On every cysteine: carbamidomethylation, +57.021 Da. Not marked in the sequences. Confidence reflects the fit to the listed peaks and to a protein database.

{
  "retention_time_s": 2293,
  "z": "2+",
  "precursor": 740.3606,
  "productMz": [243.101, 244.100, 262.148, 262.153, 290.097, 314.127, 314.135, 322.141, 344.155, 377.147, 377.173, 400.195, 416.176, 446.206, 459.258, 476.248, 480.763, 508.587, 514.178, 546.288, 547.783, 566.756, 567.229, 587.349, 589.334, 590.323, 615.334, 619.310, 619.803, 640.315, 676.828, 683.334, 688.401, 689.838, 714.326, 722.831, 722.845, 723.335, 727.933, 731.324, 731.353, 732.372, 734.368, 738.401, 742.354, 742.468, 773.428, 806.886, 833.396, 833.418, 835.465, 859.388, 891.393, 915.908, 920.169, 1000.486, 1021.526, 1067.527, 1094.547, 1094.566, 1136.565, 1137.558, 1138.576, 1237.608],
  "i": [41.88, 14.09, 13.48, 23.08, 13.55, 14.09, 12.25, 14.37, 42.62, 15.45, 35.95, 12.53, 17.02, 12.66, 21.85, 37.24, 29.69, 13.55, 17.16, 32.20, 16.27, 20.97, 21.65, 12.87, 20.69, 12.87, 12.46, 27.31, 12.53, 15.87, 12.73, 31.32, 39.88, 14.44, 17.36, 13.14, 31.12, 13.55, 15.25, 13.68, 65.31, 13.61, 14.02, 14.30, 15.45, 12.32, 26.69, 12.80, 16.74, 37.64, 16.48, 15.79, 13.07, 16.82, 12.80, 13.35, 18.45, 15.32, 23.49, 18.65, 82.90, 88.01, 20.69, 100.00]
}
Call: NQTN[Deamidated]GEFVIVDSR (99%)
Modifications: deamidation on N4
Mass error: +4.4 ppm
Intensity explained: 37%
Organism: Candidatus Lokiarchaeum
Precursor neutral mass: 1478.707 Da
Order not shown by the fragments: G5-E6, S12-R13
Fragment annotation:
262.153,y2
377.173,y3
476.248,y4
589.334,y5
688.401,y6
835.465,y7
1021.526,y9
1136.565,y10
1237.608,y11
619.310,y11++
683.334,y12++
344.155,b3
891.393,b8
731.353,precursor-H2O++

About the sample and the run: The sample originates from Candidatus Lokiarchaeum ossiferum. Conditions of this sample: material: formaldehyde-crosslinked cell lysate; treatment: IgG beads (control); extract: immunoprecipitation, on-bead digest. Proteolysis was carried out with trypsin. The mass spectrometer was timsTOF HT.